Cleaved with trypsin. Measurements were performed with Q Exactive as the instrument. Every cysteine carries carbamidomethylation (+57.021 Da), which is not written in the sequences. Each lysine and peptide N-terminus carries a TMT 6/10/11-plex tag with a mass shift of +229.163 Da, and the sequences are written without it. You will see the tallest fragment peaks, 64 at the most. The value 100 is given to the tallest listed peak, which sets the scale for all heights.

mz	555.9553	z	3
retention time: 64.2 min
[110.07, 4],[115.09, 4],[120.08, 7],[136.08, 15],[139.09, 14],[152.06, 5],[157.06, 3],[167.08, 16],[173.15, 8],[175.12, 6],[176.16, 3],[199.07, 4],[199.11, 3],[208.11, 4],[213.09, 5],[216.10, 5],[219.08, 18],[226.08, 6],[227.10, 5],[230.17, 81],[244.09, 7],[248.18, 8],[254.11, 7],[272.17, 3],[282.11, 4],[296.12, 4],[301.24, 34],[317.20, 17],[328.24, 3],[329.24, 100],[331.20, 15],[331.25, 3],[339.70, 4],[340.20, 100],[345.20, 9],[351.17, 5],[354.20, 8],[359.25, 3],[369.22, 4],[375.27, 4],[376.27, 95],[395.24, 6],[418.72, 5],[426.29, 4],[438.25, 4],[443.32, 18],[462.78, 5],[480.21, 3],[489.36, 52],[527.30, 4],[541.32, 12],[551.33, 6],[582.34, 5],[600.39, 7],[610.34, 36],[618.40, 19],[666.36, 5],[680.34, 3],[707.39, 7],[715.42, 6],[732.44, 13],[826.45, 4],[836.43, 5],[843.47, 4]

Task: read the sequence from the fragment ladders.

The precursor sits at m/z 555.9553 with charge 3+, so the neutral mass is 1664.844 Da.

With water plus a proton (19.018) as the starting point, the y ladder from the C-terminus reads:
y1 376.27: +357.25 = K(+229.16)
y2 489.36: +113.09 = L/I
y3 618.40: +129.04 = E
y4 732.44: +114.04 = N
End of the y ladder to MH+: 933.41 = a gap, left open

Beginning at a proton (1.007), read the b ions from the N-terminus:
b1 329.24: +328.23 = V with the terminal +229.16
b2 426.29: +97.05 = P
b3 541.32: +115.03 = D

Across the two ladders, b 541.32 to the complement of y 732.44: 393.10 = a gap, left open

These steps get as far as VPD[393.10]NELK, leaving the gaps open. L is written for L/I.

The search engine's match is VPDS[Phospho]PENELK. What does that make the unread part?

S[Phospho]PE accounts for the 393.10 gap (calc. 393.094).
Calculated mass 1664.843 Da; observed 1664.844 Da.

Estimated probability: 99%
Peak annotations: {"int PE-CO": 199.11, "int PD": 213.09, "int EN-CO": 216.10, "int EN-H2O": 226.08, "int PE": 227.10, "cleaved tag": 230.17, "int EN": 244.09, "a1": 301.24, "b1": 329.24, "y1-NH3": 359.25, "y1": 376.27, "b2": 426.29, "y2": 489.36, "b3": 541.32, "y3-H2O": 600.39, "b4-H3PO4": 610.34, "y3": 618.40, "b5-H3PO4": 707.39, "y4-NH3": 715.42, "y4": 732.44, "b6-H3PO4": 836.43, "y5-H2O": 843.47}